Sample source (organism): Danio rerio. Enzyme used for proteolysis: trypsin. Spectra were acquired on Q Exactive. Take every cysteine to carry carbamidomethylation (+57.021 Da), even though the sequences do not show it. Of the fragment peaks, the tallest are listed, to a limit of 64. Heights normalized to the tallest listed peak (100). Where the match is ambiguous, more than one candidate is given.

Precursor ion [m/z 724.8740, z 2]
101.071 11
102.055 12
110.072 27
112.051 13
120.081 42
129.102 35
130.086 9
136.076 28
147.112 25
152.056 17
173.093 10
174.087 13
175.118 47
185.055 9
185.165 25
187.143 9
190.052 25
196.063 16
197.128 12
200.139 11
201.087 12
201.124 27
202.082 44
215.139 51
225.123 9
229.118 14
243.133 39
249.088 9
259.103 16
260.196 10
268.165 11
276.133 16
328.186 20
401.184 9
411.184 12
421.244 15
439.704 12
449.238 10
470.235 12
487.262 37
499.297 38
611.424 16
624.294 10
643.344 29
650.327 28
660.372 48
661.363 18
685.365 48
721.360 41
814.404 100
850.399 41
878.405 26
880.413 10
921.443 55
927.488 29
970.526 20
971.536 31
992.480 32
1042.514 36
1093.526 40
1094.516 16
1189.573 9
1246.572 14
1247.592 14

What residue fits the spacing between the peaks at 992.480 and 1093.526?
The observed gap, 101.046, agrees with the residue mass of threonine (T), 101.048.

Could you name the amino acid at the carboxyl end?
The residue is arginine (R).

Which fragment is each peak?
- 175.118: y1 +R
- 487.262: y4 +PNT
- 650.327: y5 +Y
- 721.360: y6 +A
- 850.399: y7 +E
- 921.443: y8 +A
- 992.480: y9 +A
- 1093.526: y10 +T
- 243.133: b2 +EL
- 470.235: y4-NH3
- 1189.573: y11-NH3
- 225.123: b2-H2O
- 102.055: a1
- 215.139: a2
- 136.076: immonium Y

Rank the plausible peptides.
ELLTAAEAYPNTR, probability 0.99
Probable co-eluting peptide: NSGFDIEGEGPAVR (2+), giving b2 202.082, b3 259.103, y5 499.297, y7 685.365, y8 814.404, y9 927.488, y10 1042.514